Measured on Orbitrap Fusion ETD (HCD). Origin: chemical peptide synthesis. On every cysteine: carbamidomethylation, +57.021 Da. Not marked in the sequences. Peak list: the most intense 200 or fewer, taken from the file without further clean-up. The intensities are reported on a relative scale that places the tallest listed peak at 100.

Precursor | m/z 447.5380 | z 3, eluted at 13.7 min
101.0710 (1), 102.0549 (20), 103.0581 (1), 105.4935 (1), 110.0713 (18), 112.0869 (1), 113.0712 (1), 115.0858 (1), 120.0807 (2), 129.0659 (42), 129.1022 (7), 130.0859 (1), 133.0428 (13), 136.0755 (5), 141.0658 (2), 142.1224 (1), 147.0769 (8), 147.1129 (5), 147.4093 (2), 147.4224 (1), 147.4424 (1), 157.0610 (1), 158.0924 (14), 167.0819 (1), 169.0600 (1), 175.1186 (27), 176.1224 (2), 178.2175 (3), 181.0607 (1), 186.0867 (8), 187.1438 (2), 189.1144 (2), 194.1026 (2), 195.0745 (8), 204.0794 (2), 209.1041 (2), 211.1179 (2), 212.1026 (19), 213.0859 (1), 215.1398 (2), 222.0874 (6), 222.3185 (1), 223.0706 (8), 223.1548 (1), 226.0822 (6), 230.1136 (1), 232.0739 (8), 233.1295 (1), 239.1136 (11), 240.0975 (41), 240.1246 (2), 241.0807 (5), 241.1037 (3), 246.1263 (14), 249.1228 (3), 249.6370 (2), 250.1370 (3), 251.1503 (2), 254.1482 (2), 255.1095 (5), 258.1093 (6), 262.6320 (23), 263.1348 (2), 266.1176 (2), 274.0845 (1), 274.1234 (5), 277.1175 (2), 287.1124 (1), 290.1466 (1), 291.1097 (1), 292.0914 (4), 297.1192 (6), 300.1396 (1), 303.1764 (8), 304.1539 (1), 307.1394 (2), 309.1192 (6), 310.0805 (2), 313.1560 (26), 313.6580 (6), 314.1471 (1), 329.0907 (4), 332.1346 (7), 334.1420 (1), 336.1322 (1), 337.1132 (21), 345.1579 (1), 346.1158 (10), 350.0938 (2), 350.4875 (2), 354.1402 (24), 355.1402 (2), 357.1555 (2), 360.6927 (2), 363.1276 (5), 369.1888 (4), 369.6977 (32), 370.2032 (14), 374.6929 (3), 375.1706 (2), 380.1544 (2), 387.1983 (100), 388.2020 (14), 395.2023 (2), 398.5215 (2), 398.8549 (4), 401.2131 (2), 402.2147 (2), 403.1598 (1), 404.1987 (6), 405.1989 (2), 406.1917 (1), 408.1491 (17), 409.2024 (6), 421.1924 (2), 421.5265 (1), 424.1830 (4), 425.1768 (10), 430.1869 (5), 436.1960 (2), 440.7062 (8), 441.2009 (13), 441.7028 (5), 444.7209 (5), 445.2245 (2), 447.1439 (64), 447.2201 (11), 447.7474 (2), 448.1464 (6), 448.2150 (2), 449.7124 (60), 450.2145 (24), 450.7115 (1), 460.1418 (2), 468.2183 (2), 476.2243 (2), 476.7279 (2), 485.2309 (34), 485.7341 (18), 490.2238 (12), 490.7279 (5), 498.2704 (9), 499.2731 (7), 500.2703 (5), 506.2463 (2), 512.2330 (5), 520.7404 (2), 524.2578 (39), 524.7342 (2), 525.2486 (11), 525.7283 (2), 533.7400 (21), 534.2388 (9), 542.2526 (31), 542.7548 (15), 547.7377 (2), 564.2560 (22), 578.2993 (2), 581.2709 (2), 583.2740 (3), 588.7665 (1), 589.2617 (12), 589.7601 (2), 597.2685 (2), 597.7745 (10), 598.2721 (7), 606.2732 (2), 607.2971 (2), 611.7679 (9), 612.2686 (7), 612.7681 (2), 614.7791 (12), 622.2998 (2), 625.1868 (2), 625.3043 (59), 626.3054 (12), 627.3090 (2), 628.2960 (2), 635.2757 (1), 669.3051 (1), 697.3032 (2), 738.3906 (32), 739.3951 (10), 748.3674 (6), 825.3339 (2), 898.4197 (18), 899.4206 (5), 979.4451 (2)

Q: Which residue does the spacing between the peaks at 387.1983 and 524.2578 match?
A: The peaks are 137.0595 apart, matching histidine (H) with residue mass 137.0589.

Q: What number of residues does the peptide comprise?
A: It has 11 residues.

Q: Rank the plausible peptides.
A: EQNACLTHPDR - secure

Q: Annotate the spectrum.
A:
| m/z | ion |
|---|---|
| 101.0710 | immonium Q |
| 102.0549 | a1 |
| 103.0581 | a1 M+1 |
| 110.0713 | immonium H |
| 112.0869 | immonium R-NH3 |
| 133.0428 | immonium C(cam) |
| 158.0924 | y1-NH3 |
| 175.1186 | y1 |
| 176.1224 | y1 M+1 |
| 186.0867 | internal NA |
| 187.1438 | internal LT-CO |
| 194.1026 | y3(2+) |
| 204.0794 | internal AC-CO |
| 211.1179 | internal TH-CO |
| 213.0859 | internal PD |
| 215.1398 | internal LT |
| 230.1136 | a2 |
| 232.0739 | internal AC |
| 239.1136 | internal TH |
| 240.0975 | b2-H2O |
| 241.0807 | b2-NH3 |
| 241.1037 | b2-H2O M+1 |
| 246.1263 | internal CL-CO |
| 258.1093 | b2 |
| 262.6320 | y4(2+) |
| 263.1348 | y4(2+) M+1 |
| 274.1234 | internal CL |
| 290.1466 | y2 |
| 304.1539 | y5-H2O(2+) |
| 313.1560 | y5(2+) |
| 313.6580 | y5(2+) M+1 |
| 314.1471 | internal QNA |
| 345.1579 | internal ACL |
| 346.1158 | internal NAC |
| 354.1402 | b3-H2O |
| 355.1402 | b3-H2O M+1 |
| 357.1555 | internal CLT-H2O |
| 360.6927 | y6-H2O(2+) |
| 369.1888 | y3-H2O |
| 369.6977 | y6(2+) |
| 370.2032 | y6(2+) M+1 |
| 375.1706 | internal CLT |
| 387.1983 | y3 |
| 388.2020 | y3 M+1 |
| 425.1768 | b4-H2O |
| 440.7062 | y7-H2O(2+) |
| 441.2009 | y7-NH3(2+) |
| 441.7028 | y7-NH3(2+) M+1 |
| 449.7124 | y7(2+) |
| 450.2145 | y7(2+) M+1 |
| 450.7115 | y7(2+) M+2 |
| 476.2243 | y8-H2O(2+) |
| 476.7279 | y8-H2O(2+) M+1 |
| 485.2309 | y8(2+) |
| 485.7341 | y8(2+) M+1 |
| 506.2463 | y4-H2O |
| 512.2330 | internal CLTH |
| 524.2578 | y4 |
| 533.7400 | y9-NH3(2+) |
| 534.2388 | y9-NH3(2+) M+1 |
| 542.2526 | y9(2+) |
| 542.7548 | y9(2+) M+1 |
| 597.7745 | y10-NH3(2+) |
| 598.2721 | y10-NH3(2+) M+1 |
| 607.2971 | y5-H2O |
| 625.3043 | y5 |
| 626.3054 | y5 M+1 |
| 738.3906 | y6 |
| 739.3951 | y6 M+1 |
| 898.4197 | y7 |
| 899.4206 | y7 M+1 |
Another precursor seems to contribute: HLENSEEPPER, 3+, precursor 446.21. Ions: b2 251.1503, y3 401.2131, y4 498.2704, b5 581.2709, y5 627.3090